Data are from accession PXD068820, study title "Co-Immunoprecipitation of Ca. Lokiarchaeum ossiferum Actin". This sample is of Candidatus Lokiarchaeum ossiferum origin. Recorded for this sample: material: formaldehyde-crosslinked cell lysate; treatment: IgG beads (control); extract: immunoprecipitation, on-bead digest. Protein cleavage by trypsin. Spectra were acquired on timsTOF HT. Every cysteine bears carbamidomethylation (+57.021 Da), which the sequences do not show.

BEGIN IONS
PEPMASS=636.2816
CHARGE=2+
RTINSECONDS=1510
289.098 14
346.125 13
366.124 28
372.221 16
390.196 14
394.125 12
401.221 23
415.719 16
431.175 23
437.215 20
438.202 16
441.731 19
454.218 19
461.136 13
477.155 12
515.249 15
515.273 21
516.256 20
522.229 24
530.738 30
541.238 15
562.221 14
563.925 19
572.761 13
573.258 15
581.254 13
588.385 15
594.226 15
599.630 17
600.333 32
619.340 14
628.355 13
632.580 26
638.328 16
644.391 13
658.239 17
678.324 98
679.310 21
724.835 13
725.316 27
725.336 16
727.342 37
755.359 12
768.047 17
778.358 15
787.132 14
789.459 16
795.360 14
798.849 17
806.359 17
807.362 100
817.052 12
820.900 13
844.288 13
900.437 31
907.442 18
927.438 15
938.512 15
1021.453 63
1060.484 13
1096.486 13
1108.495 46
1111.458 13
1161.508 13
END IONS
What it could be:
1. YSDVEYNPER | confident
Mods: none
Formula: C55H78N14O21
Precursor error: +1.6 ppm
Intensity explained: 29%
Bond coverage: 7 of 9
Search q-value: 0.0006
Species: Candidatus Lokiarchaeum
Order not fixed by the main ion series: P8-R10
Peak identities: y3 (401.221); y4 (515.249); y5 (678.324); y6 (807.362); y8 (1021.453); y9 (1108.495); b3 (366.124); int. SDVE (431.175)